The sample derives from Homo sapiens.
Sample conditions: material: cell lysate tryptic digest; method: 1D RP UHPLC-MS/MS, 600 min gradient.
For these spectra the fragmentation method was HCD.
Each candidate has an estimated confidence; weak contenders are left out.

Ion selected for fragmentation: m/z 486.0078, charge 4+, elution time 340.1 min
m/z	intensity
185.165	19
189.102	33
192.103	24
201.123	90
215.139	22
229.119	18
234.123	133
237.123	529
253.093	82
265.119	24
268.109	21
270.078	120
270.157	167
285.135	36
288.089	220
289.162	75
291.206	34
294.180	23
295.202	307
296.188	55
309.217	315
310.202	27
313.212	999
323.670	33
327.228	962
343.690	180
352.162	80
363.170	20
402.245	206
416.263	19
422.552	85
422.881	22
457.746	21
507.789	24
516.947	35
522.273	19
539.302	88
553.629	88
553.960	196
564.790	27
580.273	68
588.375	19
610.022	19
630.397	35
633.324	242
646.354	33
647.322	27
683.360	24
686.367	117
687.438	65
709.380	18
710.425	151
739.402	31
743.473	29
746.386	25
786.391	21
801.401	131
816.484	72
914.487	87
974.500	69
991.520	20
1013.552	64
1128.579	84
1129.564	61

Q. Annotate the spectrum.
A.
237.123,a2
633.324,y10++
402.245,y3
343.690,y5++
270.157,y4++
801.401,y6
686.367,y5
539.302,y4
914.487,y7
422.552,y10+++
1128.579,y9
352.162,int VHD
289.162,y2
1013.552,y8
516.947,y13+++
739.402,y12++
564.790,y9++
265.119,b2
457.746,y7++
522.273,y4-NH3

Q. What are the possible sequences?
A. TYQALVHDVLDFHLNR
Match confidence: 99%